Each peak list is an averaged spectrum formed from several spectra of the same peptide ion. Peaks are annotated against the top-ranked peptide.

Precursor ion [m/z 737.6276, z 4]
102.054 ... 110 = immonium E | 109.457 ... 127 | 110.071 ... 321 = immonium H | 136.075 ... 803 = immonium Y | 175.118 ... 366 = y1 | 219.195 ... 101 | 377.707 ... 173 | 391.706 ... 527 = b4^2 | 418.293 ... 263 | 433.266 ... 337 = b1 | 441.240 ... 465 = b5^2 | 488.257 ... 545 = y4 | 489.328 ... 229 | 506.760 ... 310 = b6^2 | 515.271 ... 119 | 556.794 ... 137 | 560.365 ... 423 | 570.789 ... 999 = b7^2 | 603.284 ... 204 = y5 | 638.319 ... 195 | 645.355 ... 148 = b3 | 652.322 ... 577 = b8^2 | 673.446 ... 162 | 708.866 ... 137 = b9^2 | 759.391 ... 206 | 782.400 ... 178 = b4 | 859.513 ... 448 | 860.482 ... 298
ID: (+304.21)-QPDHVMQYLLAELGTSGSLDGQQR
Reliability: 90%
Close rivals: nothing close
Modifications: an iTRAQ 8-plex tag on the N-terminus | Chemical formula: C119[13C]7H203N36[15N]O42S | From protein: Eukaryotic translation initiation factor 2 subunit beta (EIF2B, Q41969) | Species: Arabidopsis thaliana | Residues the ladder does not order: P2-D3, L10-L19, G21-Q23

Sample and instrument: organism=Arabidopsis thaliana. Peptide fragmentation: HCD.